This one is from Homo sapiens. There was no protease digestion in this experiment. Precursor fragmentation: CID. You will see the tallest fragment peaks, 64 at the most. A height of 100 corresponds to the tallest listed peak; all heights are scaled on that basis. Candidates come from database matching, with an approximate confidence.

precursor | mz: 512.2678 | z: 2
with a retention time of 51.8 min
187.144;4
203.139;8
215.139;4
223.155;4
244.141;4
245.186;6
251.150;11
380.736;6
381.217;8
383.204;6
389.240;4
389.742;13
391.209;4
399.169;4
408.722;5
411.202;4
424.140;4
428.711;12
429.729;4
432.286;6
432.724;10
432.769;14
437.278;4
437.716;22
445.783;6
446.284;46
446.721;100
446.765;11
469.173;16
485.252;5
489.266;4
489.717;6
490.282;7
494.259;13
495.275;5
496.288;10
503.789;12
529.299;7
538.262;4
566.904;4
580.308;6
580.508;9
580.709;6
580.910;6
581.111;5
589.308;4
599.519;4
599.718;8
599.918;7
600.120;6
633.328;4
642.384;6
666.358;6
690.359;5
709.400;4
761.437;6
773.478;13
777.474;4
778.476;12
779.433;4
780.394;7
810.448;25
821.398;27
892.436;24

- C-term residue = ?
  L/I (leucine or isoleucine).

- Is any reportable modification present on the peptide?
  None to report.

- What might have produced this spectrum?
  SRFPTTMAL
Match probability: 99%

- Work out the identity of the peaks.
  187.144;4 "?"
203.139;8 "y2"
215.139;4 "?"
223.155;4 "?"
244.141;4 "b2"
245.186;6 "?"
251.150;11 "?"
380.736;6 "?"
381.217;8 "?"
383.204;6 "?"
389.240;4 "?"
389.742;13 "?"
391.209;4 "b3"
399.169;4 "?"
408.722;5 "?"
411.202;4 "b7(2+)"
424.140;4 "?"
428.711;12 "?"
429.729;4 "?"
432.286;6 "?"
432.724;10 "?"
432.769;14 "?"
437.278;4 "?"
437.716;22 "b8-18(2+)"
445.783;6 "?"
446.284;46 "?"
446.721;100 "b8(2+)"
446.765;11 "?"
469.173;16 "?"
485.252;5 "?"
489.266;4 "?"
489.717;6 "?"
490.282;7 "?"
494.259;13 "?"
495.275;5 "?"
496.288;10 "?"
503.789;12 "?"
529.299;7 "?"
538.262;4 "?"
566.904;4 "?"
580.308;6 "?"
580.508;9 "?"
580.709;6 "?"
580.910;6 "?"
581.111;5 "?"
589.308;4 "b5"
599.519;4 "?"
599.718;8 "?"
599.918;7 "?"
600.120;6 "?"
633.328;4 "y6"
642.384;6 "?"
666.358;6 "?"
690.359;5 "b6"
709.400;4 "?"
761.437;6 "?"
773.478;13 "?"
777.474;4 "?"
778.476;12 "?"
779.433;4 "?"
780.394;7 "y7"
810.448;25 "?"
821.398;27 "b7"
892.436;24 "b8"